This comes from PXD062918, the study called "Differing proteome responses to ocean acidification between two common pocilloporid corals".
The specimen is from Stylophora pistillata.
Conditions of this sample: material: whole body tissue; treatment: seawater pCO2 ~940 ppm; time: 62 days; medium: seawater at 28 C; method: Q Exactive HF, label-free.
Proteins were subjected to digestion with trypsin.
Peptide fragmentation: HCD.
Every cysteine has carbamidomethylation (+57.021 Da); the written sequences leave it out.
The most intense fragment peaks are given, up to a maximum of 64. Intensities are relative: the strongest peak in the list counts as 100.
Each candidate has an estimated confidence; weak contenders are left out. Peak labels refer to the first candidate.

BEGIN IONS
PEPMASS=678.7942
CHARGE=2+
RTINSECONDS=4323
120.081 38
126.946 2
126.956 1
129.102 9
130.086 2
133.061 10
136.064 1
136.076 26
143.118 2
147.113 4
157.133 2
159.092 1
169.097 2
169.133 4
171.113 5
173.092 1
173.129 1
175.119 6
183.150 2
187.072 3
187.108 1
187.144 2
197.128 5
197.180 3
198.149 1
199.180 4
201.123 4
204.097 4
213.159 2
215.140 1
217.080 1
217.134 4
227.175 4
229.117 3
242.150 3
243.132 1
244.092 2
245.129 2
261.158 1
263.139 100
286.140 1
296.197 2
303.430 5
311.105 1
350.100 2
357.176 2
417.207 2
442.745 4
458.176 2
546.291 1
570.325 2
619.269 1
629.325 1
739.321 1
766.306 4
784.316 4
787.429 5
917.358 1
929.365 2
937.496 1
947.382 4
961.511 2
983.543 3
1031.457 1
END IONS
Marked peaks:
263.139: y2
171.113: b2
784.316: b7
947.382: b8
245.129: y2-H2O
417.207: b4-H2O
619.269: b6-H2O
766.306: b7-H2O
929.365: b8-H2O
143.118: a2
311.105: int. M(+15.99)Y
350.100: int. SDM(+15.99)
458.176: int. M(+15.99)YF
120.081: imm(F)
136.076: imm(Y)
Best hit: LGYTSDM(+15.99)YFPF
Confidence in the match: 90%
Modified residues: oxidation on M7; Molecular formula: C65H85N11O19S; Monoisotopic mass: 1355.5744 Da; Explained intensity: 60%; Cleavages seen: 4 of 10; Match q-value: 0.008; Species: Stylophora pistillata; Neutral mass: 1355.574 Da